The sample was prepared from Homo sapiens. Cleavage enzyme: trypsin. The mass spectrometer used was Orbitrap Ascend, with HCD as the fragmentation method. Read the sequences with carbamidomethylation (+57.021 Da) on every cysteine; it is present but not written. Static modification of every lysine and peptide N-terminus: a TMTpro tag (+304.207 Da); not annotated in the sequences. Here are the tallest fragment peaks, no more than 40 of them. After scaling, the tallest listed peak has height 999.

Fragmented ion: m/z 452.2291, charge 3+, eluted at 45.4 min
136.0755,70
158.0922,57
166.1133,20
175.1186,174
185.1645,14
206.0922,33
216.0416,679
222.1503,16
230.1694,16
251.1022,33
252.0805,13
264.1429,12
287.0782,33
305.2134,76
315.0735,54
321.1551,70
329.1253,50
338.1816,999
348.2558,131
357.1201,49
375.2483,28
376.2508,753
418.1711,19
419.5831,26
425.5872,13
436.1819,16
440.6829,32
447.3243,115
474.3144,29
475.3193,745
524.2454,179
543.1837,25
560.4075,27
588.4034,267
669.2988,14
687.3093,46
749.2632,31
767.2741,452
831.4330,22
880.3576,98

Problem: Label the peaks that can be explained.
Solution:
175.1186  y1 +R
338.1816  y2 +Y
524.2454  y4 +AD
767.2741  y5 +Y[Phospho]
880.3576  y6 +L
440.6829  y6++
376.2508  b1 +A
475.3193  b2 +V
588.4034  b3 +L
831.4330  b4 +Y[Phospho]
158.0922  y1-NH3
321.1551  y2-NH3
436.1819  y3-NH3
749.2632  y5-H2O
348.2558  a1
447.3243  a2
560.4075  a3
287.0782  int. Y[Phospho]A-CO
315.0735  int. Y[Phospho]A
329.1253  int. LY[Phospho]-CO
357.1201  int. LY[Phospho]
543.1837  int. LY[Phospho]AD
136.0755  Y immonium
216.0416  Y(ph) immonium
305.2134  tag ion

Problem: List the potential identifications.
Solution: AVLY[Phospho]ADYR
Probability correct: 0.99

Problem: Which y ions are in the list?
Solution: y1, y2, y4, y5 and y6.

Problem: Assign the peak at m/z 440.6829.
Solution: m/z: 440.6829 | Ion: y6++ | Description: the last 6 residues (LYADYR), charge 2+

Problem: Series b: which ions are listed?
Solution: b1, b2, b3 and b4.

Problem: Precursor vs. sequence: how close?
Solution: The m/z calculates to 452.2291, so the error is 0.0 ppm.